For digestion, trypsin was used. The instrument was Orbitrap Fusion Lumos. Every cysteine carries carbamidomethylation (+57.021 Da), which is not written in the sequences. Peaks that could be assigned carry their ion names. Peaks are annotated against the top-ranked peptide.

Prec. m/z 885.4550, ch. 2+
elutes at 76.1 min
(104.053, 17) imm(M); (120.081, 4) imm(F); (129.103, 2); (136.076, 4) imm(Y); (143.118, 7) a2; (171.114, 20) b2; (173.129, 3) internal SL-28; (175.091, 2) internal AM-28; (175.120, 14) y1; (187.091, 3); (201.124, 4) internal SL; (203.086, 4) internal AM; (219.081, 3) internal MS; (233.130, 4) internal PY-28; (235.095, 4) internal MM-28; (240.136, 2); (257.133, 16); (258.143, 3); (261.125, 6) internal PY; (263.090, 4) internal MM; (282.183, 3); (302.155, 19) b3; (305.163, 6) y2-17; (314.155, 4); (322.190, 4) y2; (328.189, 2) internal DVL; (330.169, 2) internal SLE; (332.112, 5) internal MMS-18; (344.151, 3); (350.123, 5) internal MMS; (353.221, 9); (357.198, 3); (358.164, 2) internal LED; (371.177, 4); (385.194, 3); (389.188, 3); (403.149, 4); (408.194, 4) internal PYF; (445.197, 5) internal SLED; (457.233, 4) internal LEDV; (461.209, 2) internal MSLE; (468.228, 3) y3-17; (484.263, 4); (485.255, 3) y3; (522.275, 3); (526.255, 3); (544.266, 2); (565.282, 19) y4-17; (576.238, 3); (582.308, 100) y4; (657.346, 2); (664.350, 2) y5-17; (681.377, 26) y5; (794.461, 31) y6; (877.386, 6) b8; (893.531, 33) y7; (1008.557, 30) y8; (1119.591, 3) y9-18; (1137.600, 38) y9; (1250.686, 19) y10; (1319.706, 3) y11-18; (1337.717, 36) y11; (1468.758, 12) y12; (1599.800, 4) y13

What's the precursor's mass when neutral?
Evaluating 2 × (m/z − 1.00728) gives 1768.895 Da.

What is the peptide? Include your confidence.
VAMMSLEDVLVPYFR
Assignment confidence: 99%
Other contenders: -

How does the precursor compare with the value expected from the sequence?
Calculated m/z: 885.4519; error: +3.5 ppm.

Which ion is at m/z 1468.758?
The signal at m/z 1468.758 corresponds to y12, namely the last 12 residues (MSLEDVLVPYFR), charge 1+.